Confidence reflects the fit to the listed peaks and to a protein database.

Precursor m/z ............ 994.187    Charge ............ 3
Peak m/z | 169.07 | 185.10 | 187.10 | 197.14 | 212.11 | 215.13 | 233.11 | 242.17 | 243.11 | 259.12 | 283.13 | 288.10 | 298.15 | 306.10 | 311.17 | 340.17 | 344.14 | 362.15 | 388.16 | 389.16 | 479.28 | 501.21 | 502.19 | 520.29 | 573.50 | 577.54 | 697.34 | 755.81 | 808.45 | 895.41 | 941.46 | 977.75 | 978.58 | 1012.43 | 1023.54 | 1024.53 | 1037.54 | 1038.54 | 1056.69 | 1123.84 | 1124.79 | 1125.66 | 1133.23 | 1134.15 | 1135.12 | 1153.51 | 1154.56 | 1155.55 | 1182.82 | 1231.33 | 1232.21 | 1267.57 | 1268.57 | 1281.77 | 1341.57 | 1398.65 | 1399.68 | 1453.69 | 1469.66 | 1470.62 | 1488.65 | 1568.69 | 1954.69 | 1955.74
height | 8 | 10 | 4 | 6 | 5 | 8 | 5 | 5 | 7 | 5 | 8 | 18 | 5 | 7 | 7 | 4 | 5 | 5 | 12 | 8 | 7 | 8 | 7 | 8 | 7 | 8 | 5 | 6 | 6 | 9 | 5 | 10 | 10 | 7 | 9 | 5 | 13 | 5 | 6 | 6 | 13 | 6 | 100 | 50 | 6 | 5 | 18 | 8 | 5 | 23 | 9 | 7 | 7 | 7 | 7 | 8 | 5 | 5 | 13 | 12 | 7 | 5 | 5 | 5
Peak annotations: 185.10 [y1] | 479.28 [y4] | 808.45 [y7] | 895.41 [y8] | 1023.54 [y9] | 1154.56 [y10] | 1267.57 [y11] | 1469.66 [y13] | 1568.69 [y14] | 977.75 [y18^2] | 1133.23 [y22^2] | 1182.82 [y23^2] | 1231.33 [y24^2] | 1281.77 [y25^2] | 306.10 [b3] | 520.29 [b5] | 288.10 [b3-H2O] | 1024.53 [y9+i] | 1155.55 [y10+i] | 1268.57 [y11+i] | 1470.62 [y13+i]
Leading candidate: ASFITPVPGGVGPMTVAMLMQSTVESAK[Label:13C(6)15N(2)]R[Label:13C(6)15N(4)]
Probability: 99%
Other contenders: none found
Elemental formula: C117[13C]12H216N28[15N]6O39S3
Intensity explained: 47%
Observed mass: 2979.539 Da
Residues the ladder does not order: A1-F3, P8-V11, G12-T15, A17-M18, T23-E25, S26-K28

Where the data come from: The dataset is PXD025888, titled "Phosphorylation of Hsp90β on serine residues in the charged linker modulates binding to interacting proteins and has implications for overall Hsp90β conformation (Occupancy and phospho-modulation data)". The sample was sourced from Homo sapiens. Analysis was carried out on Orbitrap Fusion. Fragment masses are of low resolution, good to about 0.5 m/z.